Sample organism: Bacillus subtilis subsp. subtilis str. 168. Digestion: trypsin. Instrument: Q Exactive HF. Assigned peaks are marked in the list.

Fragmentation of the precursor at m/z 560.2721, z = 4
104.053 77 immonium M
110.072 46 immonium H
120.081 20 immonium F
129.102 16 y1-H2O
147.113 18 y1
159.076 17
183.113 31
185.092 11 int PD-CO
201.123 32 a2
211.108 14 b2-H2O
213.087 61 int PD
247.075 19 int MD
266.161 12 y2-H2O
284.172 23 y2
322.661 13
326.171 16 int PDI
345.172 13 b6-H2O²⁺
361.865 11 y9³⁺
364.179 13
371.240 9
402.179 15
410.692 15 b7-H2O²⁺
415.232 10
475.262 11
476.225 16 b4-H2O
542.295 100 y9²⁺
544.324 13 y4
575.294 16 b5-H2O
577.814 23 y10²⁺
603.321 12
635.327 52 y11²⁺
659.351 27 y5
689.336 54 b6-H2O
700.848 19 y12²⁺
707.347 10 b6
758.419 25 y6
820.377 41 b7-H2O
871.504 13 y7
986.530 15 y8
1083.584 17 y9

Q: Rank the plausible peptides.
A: EVQHVNMMDAPDIVDFLHK (99%)

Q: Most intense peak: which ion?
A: m/z 542.295 is identified as y9²⁺, representing the last 9 residues (PDIVDFLHK), charge 2+.